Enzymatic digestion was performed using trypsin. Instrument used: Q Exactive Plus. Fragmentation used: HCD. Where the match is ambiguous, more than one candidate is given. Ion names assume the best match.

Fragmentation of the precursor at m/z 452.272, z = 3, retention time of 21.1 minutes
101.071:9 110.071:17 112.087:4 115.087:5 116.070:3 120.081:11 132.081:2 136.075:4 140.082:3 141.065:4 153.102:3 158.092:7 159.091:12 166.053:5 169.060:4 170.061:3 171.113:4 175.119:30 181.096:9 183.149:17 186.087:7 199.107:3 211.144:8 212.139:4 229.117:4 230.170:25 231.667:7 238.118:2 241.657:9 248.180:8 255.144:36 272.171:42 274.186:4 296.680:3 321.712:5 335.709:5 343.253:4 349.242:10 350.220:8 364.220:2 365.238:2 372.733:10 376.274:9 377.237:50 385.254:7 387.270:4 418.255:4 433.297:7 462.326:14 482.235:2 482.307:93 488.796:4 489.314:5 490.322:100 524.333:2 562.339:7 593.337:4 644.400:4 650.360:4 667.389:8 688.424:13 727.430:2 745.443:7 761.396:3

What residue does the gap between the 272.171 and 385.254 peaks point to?
A gap of 113.083 fits leucine or isoleucine (L/I), residue mass 113.084.

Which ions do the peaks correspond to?
175.119 -> y1 +R, 272.171 -> y2 +P, 385.254 -> y3 +I, 482.307 -> y4 +P, 241.657 -> y4^2, 667.389 -> y6 +GQ, 377.237 -> b1 +(tmt)-F, 490.322 -> b2 +I, 688.424 -> b4 +PT, 745.443 -> b5 +G, 158.092 -> y1-NH3, 255.144 -> y2-NH3, 593.337 -> y5-NH3, 650.360 -> y6-NH3, 727.430 -> b5-H2O, 349.242 -> a1, 462.326 -> a2, 171.113 -> int(PT-CO), 181.096 -> int(PT-H2O), 183.149 -> int(IP-CO), 186.087 -> int(GQ), 199.107 -> int(PT), 211.144 -> int(IP), 101.071 -> imm Q, 112.087 -> imm R-NH3, 120.081 -> imm F, 230.170 -> intact tag

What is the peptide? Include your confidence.
(tmt)-FIPTGQPIPR [confident, 99%]